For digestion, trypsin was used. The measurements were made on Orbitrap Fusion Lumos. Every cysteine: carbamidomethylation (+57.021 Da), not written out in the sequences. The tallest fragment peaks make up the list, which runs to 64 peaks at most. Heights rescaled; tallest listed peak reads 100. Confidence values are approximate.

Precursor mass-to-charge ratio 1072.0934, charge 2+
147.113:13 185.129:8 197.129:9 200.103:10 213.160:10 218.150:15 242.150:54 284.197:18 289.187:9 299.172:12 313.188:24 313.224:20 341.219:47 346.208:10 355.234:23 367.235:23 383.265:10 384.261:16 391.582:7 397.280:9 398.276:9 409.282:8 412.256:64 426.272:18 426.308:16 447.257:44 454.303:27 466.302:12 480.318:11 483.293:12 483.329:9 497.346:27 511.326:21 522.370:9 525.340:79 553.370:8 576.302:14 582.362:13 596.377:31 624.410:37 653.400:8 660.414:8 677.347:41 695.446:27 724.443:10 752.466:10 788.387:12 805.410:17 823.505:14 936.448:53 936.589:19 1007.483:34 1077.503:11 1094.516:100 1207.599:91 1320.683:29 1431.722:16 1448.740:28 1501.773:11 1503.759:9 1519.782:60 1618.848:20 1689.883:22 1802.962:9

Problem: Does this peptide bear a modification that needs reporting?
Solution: No modifications to list.

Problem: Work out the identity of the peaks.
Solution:
147.113,y1
218.150,y2
289.187,y3
346.208,y4
447.257,y5
576.302,y6
677.347,y7
805.410,y8
936.448,y9
1007.483,y10
1094.516,y11
1207.599,y12
1320.683,y13
1448.740,y14
1519.782,y15
1618.848,y16
1689.883,y17
1802.962,y18
242.150,b3
341.219,b4
454.303,b5
525.340,b6
624.410,b7
695.446,b8
823.505,b9
936.589,b10
1431.722,y14-17
1501.773,y15-18
313.224,a4
426.308,a5
497.346,a6
185.129,internal AL
200.103,internal AQ
213.160,internal LV
284.197,internal ALV
299.172,internal VAQ
313.188,internal AQI
355.234,internal QIL
383.265,internal VLAV
397.280,internal ALVL
412.256,internal VAQI
426.272,internal AQIL

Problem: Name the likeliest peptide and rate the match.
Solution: GALVLAVAQILSAMQTETGAAK, probability 0.99

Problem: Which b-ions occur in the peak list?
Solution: b3, b4, b5, b6, b7, b8, b9 and b10.

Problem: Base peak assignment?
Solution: Ion: y11. m/z: 1094.516. Corresponds to the last 11 residues (SAMQTETGAAK), charge 1+.